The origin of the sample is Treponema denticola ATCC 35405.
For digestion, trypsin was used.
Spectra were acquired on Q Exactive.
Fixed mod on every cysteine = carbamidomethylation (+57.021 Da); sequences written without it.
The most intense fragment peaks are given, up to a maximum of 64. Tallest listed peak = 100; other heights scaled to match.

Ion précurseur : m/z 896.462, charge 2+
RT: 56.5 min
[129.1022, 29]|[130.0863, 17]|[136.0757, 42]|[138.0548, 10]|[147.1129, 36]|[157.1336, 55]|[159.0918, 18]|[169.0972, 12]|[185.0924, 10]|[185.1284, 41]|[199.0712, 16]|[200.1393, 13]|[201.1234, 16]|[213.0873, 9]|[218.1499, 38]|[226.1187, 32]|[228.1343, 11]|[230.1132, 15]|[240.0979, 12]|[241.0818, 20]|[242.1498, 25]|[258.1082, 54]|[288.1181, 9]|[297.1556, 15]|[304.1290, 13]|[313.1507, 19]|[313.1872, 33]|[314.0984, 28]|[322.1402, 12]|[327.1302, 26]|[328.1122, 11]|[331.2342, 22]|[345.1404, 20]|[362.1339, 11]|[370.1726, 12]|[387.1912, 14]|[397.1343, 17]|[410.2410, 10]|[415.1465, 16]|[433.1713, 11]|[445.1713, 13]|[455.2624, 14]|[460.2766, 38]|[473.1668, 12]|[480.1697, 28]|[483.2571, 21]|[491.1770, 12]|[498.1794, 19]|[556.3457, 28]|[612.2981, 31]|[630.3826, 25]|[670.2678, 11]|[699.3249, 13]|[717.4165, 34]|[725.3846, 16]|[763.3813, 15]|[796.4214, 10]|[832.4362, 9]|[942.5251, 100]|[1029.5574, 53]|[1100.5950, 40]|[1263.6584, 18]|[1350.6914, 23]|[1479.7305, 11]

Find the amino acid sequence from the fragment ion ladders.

Converting the precursor at m/z 896.462 (2+) to neutral mass gives 1790.909 Da.

The y ladder begins at 19.018 (water plus a proton) and is read from the C-terminus:
y1 147.1129: +128.0951 = K
y2 218.1499: +71.0370 = A
y3 331.2342: +113.0843 = L/I
y4 460.2766: +129.0424 = E
y6 630.3826: +170.1060 = possibly A + V, or G + L/I
y7 717.4165: +87.0339 = S
y9 942.5251: +225.1086 = possibly P + Q
y10 1029.5574: +87.0323 = S
y11 1100.5950: +71.0376 = A
y12 1263.6584: +163.0634 = Y
y13 1350.6914: +87.0330 = S
y14 1479.7305: +129.0391 = E
Delta mass, final y ion to intact peptide (MH+): 312.19 = tentatively R + R

b series from the N-terminal end, starting value H+ (1.007):
b2 185.1284: +184.1211 = possibly A + L/I
b3 313.1872: +128.0588 = Q

These steps get as far as [184.1211 Da]QESYAS[225.1086 Da]S[170.1060 Da]ELAK, leaving the gaps open. L = Leu or Ile.

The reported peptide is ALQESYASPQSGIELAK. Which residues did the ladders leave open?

Gap 184.1211 -> AL (184.121)
Gap 225.1086 -> PQ (225.111)
Gap 170.1060 -> GI (170.106)
The peptide's calculated mass is 1790.905 Da.

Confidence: 0.99
Peak identities:
942.5251  y9
157.1336  a2
258.1082  QE internal
1029.5574  y10
136.0757  imm Y
185.1284  b2
1100.5950  y11
460.2766  y4
218.1499  y2
147.1129  y1
717.4165  y7
313.1872  b3
226.1187  PQ internal
612.2981  PQSGIE internal
129.1022  y1-H2O
327.1302  QES-H2O internal
242.1498  LQ internal
630.3826  y6
1350.6914  y13
331.2342  y3
483.2571  PQSGI internal
345.1404  QES internal
313.1507  SPQ internal
1263.6584  y12
130.0863  y1-NH3
201.1234  y2-NH3
230.1132  QE-CO internal
200.1393  y2-H2O
304.1290  SYA-H2O internal
370.1726  PQSG internal
240.0979  QE-H2O internal
322.1402  SYA internal
1479.7305  y14
185.0924  SP internal